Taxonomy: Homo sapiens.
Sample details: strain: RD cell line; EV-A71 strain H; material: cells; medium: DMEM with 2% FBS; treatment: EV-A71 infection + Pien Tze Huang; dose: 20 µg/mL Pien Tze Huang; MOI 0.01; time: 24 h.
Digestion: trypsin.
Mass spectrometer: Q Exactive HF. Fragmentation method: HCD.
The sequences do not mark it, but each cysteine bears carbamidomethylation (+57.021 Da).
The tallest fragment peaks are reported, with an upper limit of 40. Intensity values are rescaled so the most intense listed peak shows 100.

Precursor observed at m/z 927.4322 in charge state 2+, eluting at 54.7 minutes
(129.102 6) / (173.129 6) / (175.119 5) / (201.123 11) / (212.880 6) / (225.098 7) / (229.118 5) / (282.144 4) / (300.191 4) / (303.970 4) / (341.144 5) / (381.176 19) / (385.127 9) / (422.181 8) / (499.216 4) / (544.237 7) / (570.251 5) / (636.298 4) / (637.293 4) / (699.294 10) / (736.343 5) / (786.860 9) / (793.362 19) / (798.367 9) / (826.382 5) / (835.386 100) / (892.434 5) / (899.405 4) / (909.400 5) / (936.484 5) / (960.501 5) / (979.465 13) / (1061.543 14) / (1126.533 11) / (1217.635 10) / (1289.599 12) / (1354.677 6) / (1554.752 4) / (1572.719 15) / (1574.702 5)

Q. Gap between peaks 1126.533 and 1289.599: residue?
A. The gap comes to 163.066. The residue that fits is tyrosine (Y), residue mass 163.063.

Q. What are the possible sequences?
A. [Acetyl]-AAPPGEYFSVGSQVSCR [0.99]

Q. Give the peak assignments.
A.
175.119  y1
282.144  b3
381.176  int PPGE
422.181  y3
544.237  int PPGEY
636.298  y11-H2O++
736.343  y6
786.860  y14++
793.362  y7
826.382  y15-H2O++
835.386  y15++
892.434  y8
979.465  y9
1126.533  y10
1289.599  y11
1572.719  y14

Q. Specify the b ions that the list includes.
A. b3.

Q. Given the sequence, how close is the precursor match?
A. Expected m/z 927.4280; deviation +4.6 ppm.

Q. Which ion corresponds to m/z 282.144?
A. You are looking at b3 at m/z 282.144, which corresponds to the first 3 residues (AAP), charge 1+.

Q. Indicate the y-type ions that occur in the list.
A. y1, y3, y6, y7, y8, y9, y10, y11, y14 and y15.